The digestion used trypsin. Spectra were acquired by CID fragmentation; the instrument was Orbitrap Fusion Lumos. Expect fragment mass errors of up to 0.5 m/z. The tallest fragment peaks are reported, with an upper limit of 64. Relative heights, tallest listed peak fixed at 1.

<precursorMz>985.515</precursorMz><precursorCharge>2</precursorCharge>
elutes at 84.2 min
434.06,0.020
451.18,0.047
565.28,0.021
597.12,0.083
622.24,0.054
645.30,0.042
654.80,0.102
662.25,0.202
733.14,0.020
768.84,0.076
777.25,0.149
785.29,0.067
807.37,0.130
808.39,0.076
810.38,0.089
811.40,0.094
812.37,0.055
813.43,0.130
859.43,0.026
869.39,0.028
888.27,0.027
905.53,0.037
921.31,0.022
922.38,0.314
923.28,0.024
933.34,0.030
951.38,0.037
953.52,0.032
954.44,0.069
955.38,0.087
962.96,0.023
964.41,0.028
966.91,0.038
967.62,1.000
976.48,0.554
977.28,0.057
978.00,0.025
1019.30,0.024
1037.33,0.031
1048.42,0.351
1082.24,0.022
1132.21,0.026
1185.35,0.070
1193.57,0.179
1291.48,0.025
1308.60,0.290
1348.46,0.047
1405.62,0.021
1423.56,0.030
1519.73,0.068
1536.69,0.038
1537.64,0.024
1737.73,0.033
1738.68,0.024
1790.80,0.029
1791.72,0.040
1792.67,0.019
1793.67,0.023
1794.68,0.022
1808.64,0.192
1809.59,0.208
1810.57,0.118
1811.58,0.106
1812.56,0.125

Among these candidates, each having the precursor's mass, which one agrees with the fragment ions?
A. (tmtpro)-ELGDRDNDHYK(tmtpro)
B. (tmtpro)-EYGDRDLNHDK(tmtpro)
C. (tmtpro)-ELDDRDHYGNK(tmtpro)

Selected: C, (tmtpro)-ELDDRDHYGNK(tmtpro). The b and y ion matches total 6 for A, 7 for B and 22 for C.

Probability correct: 0.99
Ions assigned: 451.18 y(1); 565.28 y(2); 622.24 y(3); 785.29 y(4); 922.38 y(5); 1037.33 y(6); 1193.57 y(7); 597.12 y(7)^2+; 1308.60 y(8); 654.80 y(8)^2+; 1423.56 y(9); 1536.69 y(10); 768.84 y(10)^2+; 662.25 b(3); 777.25 b(4); 933.34 b(5); 1048.42 b(6); 1185.35 b(7); 1348.46 b(8); 1291.48 y(8)-NH3; 976.48 parent-H2O^2+; 923.28 y(5) iso1; 1537.64 y(10) iso1